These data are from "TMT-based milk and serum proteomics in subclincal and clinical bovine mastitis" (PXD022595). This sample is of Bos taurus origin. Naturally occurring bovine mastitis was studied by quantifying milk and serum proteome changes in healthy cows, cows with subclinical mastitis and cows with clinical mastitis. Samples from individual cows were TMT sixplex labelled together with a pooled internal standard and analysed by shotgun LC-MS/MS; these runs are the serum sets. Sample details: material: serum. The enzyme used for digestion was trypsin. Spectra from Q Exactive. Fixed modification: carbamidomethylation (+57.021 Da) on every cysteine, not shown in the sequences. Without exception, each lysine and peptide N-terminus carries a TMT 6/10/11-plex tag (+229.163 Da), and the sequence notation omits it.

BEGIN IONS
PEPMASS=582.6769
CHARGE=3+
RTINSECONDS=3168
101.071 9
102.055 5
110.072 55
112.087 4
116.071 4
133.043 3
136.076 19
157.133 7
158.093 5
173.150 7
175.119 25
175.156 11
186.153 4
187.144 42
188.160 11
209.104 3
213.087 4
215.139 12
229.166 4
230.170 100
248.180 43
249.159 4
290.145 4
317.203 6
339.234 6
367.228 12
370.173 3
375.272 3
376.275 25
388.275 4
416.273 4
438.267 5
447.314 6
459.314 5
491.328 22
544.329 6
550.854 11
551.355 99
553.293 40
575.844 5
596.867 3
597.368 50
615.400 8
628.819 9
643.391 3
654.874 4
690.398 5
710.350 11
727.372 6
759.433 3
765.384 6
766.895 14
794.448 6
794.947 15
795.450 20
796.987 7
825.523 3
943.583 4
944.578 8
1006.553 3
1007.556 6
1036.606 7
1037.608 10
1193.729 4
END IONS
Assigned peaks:
m/z 376.28: y1
m/z 491.33: y4^2
m/z 1193.73: y6
m/z 597.37: y6^2
m/z 690.40: y8^2
m/z 367.23: b1
m/z 438.27: b2
m/z 553.29: b3
m/z 339.23: a1
m/z 110.07: Imm-H
m/z 230.17: cleaved tag
Call: HADPDFTKK
Conf.: secure
Calculated monoisotopic mass: 1745.0081 Da
Precursor error: +0.5 ppm
Protein match: Inter-alpha-trypsin inhibitor heavy chain 2 (ITIH2, A0AAA9RW75)
Location: 647-655
Neutral mass: 1745.009 Da
Order not shown by the fragments: P4-D5, F6-K8